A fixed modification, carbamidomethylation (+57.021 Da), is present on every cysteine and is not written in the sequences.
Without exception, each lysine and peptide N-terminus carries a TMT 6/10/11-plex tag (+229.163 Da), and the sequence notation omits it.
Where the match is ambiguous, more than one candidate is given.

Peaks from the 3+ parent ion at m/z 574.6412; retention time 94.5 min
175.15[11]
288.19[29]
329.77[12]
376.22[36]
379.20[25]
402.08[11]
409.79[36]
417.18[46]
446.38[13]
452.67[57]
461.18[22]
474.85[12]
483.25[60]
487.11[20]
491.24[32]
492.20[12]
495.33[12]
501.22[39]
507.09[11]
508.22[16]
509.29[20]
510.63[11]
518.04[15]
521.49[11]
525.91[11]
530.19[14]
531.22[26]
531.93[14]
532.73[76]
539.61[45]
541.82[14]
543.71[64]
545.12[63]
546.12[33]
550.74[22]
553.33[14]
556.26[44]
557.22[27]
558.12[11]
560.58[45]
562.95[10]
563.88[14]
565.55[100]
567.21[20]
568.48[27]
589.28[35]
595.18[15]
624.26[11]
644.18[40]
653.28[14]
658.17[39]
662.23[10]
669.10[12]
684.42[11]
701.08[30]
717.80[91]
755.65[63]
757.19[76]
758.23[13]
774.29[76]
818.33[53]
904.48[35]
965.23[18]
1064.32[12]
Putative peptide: DDLALFCLQELR, probability 99%
Modified residues: only the fixed ones; Monoisotopic mass: 1720.9021 Da; Intensity explained: 49%; Bonds covered: 8 of 11; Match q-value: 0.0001; Taxon: Mus musculus; Precursor neutral mass: 1720.902 Da
Assigned peaks: 717.80 -> b10^2; 757.19 -> b5; 774.29 -> b11^2; 532.73 -> b7^2; 545.12 -> y4; 483.25 -> y7^2; 452.67 -> b6^2; 818.33 -> y6; 417.18 -> y3; 539.61 -> y8^2; 644.18 -> b4; 658.17 -> y5; 409.79 -> y6^2; 589.28 -> b8^2; 904.48 -> b6; 288.19 -> y2; 965.23 -> y7; 653.28 -> b9^2; 758.23 -> b5+i; 329.77 -> y5^2; 1064.32 -> b7; 175.15 -> y1

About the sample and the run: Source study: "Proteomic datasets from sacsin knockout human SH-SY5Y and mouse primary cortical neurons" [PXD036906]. Organism: Mus musculus. The digesting enzyme was trypsin. Ions fragmented via CID. The fragment scans are low resolution (about ±0.5 m/z).